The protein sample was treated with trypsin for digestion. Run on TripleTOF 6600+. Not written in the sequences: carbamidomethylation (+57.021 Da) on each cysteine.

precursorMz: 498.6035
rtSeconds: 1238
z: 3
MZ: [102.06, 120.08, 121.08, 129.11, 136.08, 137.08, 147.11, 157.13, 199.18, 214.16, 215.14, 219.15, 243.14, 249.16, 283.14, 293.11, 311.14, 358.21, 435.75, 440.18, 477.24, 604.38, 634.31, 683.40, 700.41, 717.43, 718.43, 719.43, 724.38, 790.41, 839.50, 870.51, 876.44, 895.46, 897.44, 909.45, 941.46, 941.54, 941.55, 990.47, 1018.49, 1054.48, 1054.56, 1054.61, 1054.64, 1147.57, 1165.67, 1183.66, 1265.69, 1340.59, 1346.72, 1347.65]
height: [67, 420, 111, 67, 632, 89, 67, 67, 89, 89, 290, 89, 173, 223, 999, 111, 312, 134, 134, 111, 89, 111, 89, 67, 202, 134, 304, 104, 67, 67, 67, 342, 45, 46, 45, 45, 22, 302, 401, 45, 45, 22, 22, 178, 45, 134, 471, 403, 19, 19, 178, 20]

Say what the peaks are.
y3 +PNK at 358.21; y6 +DVK at 700.41; y8 +GI at 870.51; y8^2+ at 435.75; y9 +A at 941.54; y10 +I at 1054.64; y11 +E at 1183.66; y12 +Y at 1346.72; b2 +FY at 311.14; b3 +E at 440.18; b8 at 909.45; y11-H2O at 1165.67; a2 at 283.14; int YEIA at 477.24; imm F at 120.08; imm Y at 136.08; imm Y iso1 at 137.08

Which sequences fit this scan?
FYEIAGIDVKPNK, probability 0.99

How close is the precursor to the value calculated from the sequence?
m/z (calc) = 498.6048; error = -2.6 ppm.